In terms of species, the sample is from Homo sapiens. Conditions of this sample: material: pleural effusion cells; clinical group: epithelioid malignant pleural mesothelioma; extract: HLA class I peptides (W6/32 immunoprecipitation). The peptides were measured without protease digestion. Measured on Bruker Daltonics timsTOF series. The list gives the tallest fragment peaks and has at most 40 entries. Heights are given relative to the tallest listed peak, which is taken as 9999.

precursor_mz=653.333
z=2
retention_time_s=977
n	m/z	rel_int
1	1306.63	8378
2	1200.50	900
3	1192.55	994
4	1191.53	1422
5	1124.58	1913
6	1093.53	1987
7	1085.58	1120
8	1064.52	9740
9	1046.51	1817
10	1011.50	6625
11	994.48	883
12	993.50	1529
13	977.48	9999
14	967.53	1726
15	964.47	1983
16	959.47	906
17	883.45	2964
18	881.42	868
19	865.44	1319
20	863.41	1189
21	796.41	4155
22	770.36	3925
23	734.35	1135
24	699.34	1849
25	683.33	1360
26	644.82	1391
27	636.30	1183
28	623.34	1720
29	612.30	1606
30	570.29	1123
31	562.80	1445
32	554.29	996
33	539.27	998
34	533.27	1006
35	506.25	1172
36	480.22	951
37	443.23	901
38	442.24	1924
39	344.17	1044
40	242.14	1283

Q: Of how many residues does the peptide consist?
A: It contains 11 residues.

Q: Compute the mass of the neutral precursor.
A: The neutral mass is 1304.651 Da, from (m/z − 1.00728) × 2.

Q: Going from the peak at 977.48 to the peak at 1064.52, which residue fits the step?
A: The step is 87.04; serine (S) has residue mass 87.03 and matches it.

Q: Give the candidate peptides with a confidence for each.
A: IQSPQEKEALY (firm, 99%)

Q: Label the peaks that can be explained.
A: 623.34 y5 | 977.48 y8 | 1064.52 y9 | 242.14 b2 | 554.29 b5 | 683.33 b6 | 1011.50 b9 | 506.25 b9++ | 1124.58 b10 | 562.80 b10++ | 734.35 y6-H2O | 863.41 y7-NH3 | 959.47 y8-H2O | 1046.51 y9-H2O | 993.50 b9-H2O | 994.48 b9-NH3 | 644.82 precursor-NH3++ | 612.30 internal PQEKE

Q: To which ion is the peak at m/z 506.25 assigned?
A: That's b9++ at m/z 506.25, in other words the first 9 residues (IQSPQEKEA), charge 2+.

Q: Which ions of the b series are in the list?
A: b2, b5, b6, b9 and b10.

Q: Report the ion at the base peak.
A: The m/z 977.48 peak is y8, meaning the last 8 residues (PQEKEALY), charge 1+.